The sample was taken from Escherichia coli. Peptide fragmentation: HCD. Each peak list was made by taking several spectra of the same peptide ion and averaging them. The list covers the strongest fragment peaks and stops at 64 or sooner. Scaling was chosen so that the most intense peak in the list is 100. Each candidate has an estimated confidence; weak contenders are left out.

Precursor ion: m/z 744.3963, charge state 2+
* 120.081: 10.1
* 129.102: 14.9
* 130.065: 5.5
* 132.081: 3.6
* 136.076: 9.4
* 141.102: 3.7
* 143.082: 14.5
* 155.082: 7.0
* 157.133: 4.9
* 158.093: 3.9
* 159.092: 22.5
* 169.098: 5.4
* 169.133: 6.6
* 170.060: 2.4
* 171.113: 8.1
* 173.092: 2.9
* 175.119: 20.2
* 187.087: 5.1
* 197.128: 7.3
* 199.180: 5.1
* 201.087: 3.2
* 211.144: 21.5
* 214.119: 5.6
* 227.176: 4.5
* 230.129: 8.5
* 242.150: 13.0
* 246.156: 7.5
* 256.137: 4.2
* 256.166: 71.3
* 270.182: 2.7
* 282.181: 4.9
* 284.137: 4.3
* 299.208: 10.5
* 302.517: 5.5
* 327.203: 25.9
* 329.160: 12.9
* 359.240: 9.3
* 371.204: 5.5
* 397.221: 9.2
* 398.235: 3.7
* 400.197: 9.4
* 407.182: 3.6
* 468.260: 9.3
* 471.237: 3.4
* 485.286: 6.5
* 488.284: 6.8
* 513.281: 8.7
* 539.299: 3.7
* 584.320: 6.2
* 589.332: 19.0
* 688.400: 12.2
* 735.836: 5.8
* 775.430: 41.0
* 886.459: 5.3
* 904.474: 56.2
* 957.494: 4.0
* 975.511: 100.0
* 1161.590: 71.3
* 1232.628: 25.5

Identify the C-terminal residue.
Arginine (R).

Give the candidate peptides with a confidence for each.
AALAWAESVTEIAR
Certainty: 0.99

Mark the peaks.
175.12: y1 | 246.16: y2 | 359.24: y3 | 488.28: y4 | 589.33: y5 | 688.40: y6 | 775.43: y7 | 904.47: y8 | 975.51: y9 | 1161.59: y10 | 1232.63: y11 | 143.08: b2 | 256.17: b3 | 327.20: b4 | 513.28: b5 | 584.32: b6 | 158.09: y1-NH3 | 886.46: y8-H2O | 957.49: y9-H2O | 299.21: a4 | 485.29: a5 | 173.09: int. AE-CO | 201.09: int. AE | 329.16: int. AWA | 371.20: int. LAW | 159.09: imm(W)

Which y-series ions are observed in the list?
y1, y2, y3, y4, y5, y6, y7, y8, y9, y10 and y11.

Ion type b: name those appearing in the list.
b2, b3, b4, b5 and b6.

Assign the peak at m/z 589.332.
m/z 589.332 corresponds to y5, i.e. the last 5 residues (TEIAR), charge 1+.

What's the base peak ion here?
Ion y9 is the peak at m/z 975.511: the last 9 residues (AESVTEIAR), charge 1+.